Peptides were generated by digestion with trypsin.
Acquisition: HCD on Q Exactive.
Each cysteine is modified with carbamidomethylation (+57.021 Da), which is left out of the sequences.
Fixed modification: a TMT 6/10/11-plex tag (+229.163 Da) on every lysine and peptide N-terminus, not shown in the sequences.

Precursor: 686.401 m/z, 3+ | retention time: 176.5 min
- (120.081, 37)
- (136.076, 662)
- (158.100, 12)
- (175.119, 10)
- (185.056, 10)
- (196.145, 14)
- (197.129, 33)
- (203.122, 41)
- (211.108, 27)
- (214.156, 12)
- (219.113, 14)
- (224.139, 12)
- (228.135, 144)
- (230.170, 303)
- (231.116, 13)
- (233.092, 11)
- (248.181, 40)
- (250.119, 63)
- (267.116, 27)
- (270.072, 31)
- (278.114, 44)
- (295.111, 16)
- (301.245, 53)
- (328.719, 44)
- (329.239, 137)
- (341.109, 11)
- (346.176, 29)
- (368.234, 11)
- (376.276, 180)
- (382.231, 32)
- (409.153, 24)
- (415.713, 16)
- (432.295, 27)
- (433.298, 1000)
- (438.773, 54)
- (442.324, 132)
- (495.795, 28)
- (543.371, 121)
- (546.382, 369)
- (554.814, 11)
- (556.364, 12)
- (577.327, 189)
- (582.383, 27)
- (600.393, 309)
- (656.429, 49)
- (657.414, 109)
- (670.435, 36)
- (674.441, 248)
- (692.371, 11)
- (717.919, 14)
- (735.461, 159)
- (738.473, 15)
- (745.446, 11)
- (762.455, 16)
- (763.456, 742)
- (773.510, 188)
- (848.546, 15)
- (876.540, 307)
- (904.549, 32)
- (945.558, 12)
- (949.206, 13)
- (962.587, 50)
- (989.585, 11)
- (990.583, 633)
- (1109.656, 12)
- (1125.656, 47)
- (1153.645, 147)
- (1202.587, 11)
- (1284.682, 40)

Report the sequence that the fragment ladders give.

Precursor record: m/z 686.401 | charge 3+ | neutral mass 2056.181 Da.

y-ion series, C-terminus onward, starting at 19.018 (water plus a proton):
y1 376.276: +357.258 = K(+229.16)
y2 433.298: +57.022 = G
y3 546.382: +113.084 = L/I
y4 674.441: +128.059 = Q
y5 773.510: +99.069 = V
y6 904.549: +131.039 = M
From the last y ion to the intact peptide (MH+): 1152.64 = an unassigned stretch

b ions, from the N-terminus, starting at a proton (1.007):
b1 329.239: +328.232 = V with the terminal +229.16
b2 442.324: +113.085 = L/I
b3 543.371: +101.047 = T
b4 600.393: +57.022 = G
b5 763.456: +163.063 = Y
b6 876.540: +113.084 = L/I
b7 990.583: +114.043 = N
b8 1153.645: +163.062 = Y
b9 1284.682: +131.037 = M

The spectrum matches VLTGYLNYMVQLGK, whose calculated mass is 2056.180 Da. The mass differences alone cannot distinguish L from I.

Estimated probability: 99%
Peaks accounted for:
136.076,immonium Y
203.122,int. MV-28
228.135,int. LN
230.170,whole tag
231.116,int. MV
250.119,int. NY-28
267.116,int. YM-28
278.114,int. NY
295.111,int. YM
301.245,a1
329.239,b1
376.276,y1
409.153,int. NYM
433.298,y2
442.324,b2
543.371,b3
546.382,y3
582.383,b4-18
600.393,b4
656.429,y4-18
657.414,y4-17
674.441,y4
735.461,a5
745.446,b5-18
763.456,b5
773.510,y5
848.546,a6
876.540,b6
904.549,y6
962.587,a7
990.583,b7
1125.656,a8
1153.645,b8
1284.682,b9